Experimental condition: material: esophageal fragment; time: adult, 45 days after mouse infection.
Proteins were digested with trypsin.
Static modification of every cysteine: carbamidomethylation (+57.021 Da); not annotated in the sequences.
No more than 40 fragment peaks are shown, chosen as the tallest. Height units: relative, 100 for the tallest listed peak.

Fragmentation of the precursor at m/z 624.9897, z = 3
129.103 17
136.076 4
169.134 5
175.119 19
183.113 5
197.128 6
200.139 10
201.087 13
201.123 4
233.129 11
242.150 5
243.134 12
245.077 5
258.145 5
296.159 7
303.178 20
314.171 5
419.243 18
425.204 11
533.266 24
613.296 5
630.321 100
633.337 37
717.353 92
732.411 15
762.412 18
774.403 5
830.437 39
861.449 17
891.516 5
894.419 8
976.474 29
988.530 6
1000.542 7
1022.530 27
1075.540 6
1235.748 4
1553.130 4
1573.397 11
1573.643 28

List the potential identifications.
EALELTESGLLSPTEQR
Reliability: confident
Other possibilities: -

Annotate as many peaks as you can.
175.12 y1+; 183.11 int(LS-H2O); 201.09 b2+; 201.12 int(LS); 243.13 int(LE); 258.15 int(SGL); 296.16 b3-H2O+; 303.18 y2+; 314.17 b3+; 425.20 b4-H2O+; 533.27 y4+; 613.30 y5-NH3+; 630.32 y5+; 717.35 y6+; 830.44 y7+; 1000.54 y9+

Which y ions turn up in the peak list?
y1, y2, y4, y5, y6, y7 and y9.